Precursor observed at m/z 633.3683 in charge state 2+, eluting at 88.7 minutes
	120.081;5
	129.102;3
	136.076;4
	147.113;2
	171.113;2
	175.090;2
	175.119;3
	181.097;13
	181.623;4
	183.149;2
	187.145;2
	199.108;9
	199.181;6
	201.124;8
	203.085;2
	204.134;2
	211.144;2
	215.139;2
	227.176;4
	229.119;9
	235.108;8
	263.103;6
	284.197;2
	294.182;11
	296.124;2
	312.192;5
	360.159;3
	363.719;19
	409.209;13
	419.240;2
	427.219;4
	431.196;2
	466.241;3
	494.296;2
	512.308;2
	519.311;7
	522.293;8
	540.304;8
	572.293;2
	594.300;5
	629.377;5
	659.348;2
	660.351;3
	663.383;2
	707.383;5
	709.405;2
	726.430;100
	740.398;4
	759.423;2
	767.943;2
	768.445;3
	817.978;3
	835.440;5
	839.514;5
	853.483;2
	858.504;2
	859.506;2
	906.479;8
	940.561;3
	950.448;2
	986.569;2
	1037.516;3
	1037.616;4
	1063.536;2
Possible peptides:
1. LDPTIPPLPFR	0.99
PTMs: none
Chemical formula: C61H96N14O15
Calculated monoisotopic mass: 1264.7180 Da
Mass error: +3.2 ppm
Cleavages seen: 7 of 10
Source protein: Fatty-acid amide hydrolase 1 (Faah, G3GYM8)
Location: 305-315
Species: Cricetulus griseus
Stretches of unproven order: L1-D2, P7-L8, P9-F10
What each peak is: 120.081 (imm. F), 171.113 (int(PT-28)), 175.119 (y1), 181.097 (int(PT-18)), 183.149 (int(IP-28)), 187.145 (int(TI-28)), 199.108 (int(PT)), 201.124 (a2), 211.144 (int(IP)), 215.139 (int(TI)), 229.119 (b2), 294.182 (int(PTI-18)), 312.192 (int(PTI)), 363.719 (y6^2), 409.209 (b4-18), 419.240 (y3), 427.219 (b4), 512.308 (a5), 519.311 (y9^2), 522.293 (b5-18), 540.304 (b5), 629.377 (y5), 709.405 (y6-17), 726.430 (y6), 839.514 (y7), 940.561 (y8), 1037.616 (y9)

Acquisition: Biological source: Cricetulus griseus. Experimental condition: strain: CHO-K1GS (non-antibody producing); material: cell pellet; medium: CD FortiCHO with 4 mM L-glutamine; treatment: cycloheximide before harvest; dose: 100 µg/ml for 5 min; time: 96 h (exponential phase). The enzyme used for digestion was trypsin. Fragmentation was carried out by HCD, with Orbitrap Eclipse as the instrument.